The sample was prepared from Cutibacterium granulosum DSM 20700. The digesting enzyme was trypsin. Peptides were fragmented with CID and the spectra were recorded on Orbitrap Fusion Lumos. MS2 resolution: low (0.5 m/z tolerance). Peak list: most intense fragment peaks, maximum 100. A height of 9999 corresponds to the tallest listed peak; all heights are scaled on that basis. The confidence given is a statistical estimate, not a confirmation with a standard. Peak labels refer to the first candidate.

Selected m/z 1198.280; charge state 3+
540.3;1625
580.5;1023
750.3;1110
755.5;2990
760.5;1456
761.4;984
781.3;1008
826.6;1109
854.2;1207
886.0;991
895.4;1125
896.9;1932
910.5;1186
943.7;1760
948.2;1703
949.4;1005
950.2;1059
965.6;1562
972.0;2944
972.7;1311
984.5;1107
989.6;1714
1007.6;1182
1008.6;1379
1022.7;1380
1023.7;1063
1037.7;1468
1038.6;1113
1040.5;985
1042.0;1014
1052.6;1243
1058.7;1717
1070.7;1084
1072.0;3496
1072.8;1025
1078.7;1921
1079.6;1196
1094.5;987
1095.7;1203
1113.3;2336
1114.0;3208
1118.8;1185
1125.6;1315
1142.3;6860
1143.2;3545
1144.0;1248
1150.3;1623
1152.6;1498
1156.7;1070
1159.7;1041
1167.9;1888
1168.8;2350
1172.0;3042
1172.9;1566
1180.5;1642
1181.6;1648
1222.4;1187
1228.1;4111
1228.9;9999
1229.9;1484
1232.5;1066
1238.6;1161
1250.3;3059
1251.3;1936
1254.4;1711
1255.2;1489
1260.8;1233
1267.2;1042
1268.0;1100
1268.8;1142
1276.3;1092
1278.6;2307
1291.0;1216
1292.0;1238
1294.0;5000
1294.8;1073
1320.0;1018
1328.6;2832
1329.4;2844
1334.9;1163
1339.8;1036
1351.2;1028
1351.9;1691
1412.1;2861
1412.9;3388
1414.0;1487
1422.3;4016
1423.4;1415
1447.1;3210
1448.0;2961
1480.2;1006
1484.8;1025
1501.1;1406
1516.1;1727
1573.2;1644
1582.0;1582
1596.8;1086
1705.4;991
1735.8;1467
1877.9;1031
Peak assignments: 750.3 [b6]; 943.7 [y17^2]; 972.0 [y18^2]; 1007.6 [b9]; 1072.0 [y20^2]; 1094.5 [b10]; 1172.0 [y22^2]; 1232.5 [b12-18]; 1250.3 [y24^2]; 1294.0 [y25^2]; 1422.3 [y28^2]
Possible peptides:
  DIGYDWGSLSGVTVSIGDVQTPPTKPQ[+0.9840]ILAGYEK (45%)
  DIGYDWGSLSGVTVSIGDVQ[+0.9840]TPPTKPQILAGYEK (35%)
Positional isomers that this scan does not fully resolve.
Observed mass: 3591.818 Da